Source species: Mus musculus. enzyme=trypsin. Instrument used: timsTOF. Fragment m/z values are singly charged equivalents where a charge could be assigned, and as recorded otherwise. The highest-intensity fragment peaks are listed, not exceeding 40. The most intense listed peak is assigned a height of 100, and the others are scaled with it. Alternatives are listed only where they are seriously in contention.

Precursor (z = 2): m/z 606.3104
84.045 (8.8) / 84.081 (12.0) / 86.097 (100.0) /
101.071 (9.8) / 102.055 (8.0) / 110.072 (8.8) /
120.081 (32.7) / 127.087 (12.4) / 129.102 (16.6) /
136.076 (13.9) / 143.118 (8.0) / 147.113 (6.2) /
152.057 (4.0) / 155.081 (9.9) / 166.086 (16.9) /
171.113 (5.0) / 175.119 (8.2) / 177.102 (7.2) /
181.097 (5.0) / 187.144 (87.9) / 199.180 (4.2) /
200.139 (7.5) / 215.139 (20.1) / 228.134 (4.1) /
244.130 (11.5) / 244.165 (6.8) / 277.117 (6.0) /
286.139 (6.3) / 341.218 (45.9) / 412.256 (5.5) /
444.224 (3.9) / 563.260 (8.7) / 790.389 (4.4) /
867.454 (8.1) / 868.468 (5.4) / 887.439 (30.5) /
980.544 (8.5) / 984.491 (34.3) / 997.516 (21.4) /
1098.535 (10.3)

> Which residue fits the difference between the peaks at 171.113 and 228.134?
The difference is 57.021, which corresponds to glycine (G), residue mass 57.021.

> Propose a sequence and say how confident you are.
* IGGPPNIC[+57.0215]LDR (0.90)

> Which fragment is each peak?
175.119 = y1 | 563.260 = y4 | 790.389 = y6 | 887.439 = y7 | 444.224 = y7^2+ | 984.491 = y8 | 1098.535 = y10 | 171.113 = b2 | 228.134 = b3 | 143.118 = a2 | 200.139 = a3 | 86.097 = L/I immonium

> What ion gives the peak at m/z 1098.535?
The peak at m/z 1098.535 is y10: the last 10 residues (GGPPNICLDR), charge 1+.

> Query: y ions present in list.
y1, y4, y6, y7, y8 and y10.

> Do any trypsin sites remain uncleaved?
No missed cleavages.